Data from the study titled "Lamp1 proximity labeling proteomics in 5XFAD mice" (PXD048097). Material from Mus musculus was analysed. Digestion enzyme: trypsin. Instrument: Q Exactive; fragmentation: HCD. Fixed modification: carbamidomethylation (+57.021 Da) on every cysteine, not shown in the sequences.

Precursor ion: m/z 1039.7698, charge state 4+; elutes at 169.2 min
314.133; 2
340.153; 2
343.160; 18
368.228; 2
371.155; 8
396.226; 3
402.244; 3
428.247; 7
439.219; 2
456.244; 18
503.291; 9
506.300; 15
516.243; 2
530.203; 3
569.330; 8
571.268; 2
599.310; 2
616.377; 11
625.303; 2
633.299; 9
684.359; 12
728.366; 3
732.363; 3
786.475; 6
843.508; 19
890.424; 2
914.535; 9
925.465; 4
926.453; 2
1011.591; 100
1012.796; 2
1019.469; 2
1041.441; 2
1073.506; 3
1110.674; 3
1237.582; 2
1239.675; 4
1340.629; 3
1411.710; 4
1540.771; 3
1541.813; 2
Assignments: {"402.24": "y4+", "503.29": "y5+", "616.38": "y6+", "786.48": "y8+", "843.51": "y9+", "914.54": "y10+", "1011.59": "y11+", "506.30": "y11++", "1110.67": "y12+", "1540.77": "y16+", "343.16": "b3+", "456.24": "b4+", "569.33": "b5+", "684.36": "b6+", "925.47": "b9+", "1411.71": "b13+", "439.22": "b4-NH3+", "428.25": "a4+", "396.23": "PAGGI internal"}
Possible peptides: {"IDNLIDPGSPFLEFSQFAGYQLYGDEEVPAGGIITGIGR": 0.90}
Elemental formula: C190H283N45O60
Precursor mass error: +0.6 ppm
Matched intensity: 79%
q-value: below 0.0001
From protein: Methylcrotonoyl-CoA carboxylase beta chain, mitochondrial (Mccc2, Q3ULD5)
Position in protein: 87-125
Taxon: Mus musculus
Stretches of unproven order: I1-N3, P7-S9, P10-E13, F14-Y23, G24-E27, G32-I33, G36-R39